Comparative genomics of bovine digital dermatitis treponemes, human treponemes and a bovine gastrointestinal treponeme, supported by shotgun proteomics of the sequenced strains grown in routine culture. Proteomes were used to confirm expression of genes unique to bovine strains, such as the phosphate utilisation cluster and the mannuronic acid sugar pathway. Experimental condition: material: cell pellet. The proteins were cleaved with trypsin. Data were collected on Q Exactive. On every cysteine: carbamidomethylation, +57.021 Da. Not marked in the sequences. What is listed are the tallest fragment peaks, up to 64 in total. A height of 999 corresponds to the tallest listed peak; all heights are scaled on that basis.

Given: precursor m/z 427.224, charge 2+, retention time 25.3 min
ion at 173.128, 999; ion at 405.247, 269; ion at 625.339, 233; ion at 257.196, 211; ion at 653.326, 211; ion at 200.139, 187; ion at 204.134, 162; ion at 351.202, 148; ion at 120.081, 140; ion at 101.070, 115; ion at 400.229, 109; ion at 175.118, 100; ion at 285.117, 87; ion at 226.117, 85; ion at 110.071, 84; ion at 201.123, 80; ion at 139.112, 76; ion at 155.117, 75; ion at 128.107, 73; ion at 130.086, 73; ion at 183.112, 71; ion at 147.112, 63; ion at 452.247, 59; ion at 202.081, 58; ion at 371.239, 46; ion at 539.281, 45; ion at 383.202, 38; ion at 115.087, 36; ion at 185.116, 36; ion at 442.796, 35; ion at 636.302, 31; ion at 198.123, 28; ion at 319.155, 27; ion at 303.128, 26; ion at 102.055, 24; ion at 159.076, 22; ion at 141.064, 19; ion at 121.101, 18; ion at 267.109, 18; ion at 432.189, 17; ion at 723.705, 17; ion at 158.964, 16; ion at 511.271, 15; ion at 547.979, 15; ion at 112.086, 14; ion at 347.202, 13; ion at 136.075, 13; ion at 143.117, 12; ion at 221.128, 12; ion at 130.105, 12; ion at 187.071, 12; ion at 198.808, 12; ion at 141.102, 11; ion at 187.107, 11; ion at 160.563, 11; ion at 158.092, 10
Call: TVNSTFGK
Estimated confidence: 99%
Lower-ranked matches: -
Molecular formula: C37H60N10O13
Calculated monoisotopic mass: 852.4341 Da
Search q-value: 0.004
Measured neutral mass: 852.433 Da
Explained peaks: 173.128: a2, 653.326: y6, 204.134: y2, 351.202: y3, 120.081: imm. F, 285.117: int(NST-H2O), 201.123: b2, 130.086: y1-NH3, 183.112: b2-H2O, 147.112: y1, 452.247: y4, 202.081: int(NS), 539.281: y5, 636.302: y6-NH3, 303.128: int(NST), 187.107: y2-NH3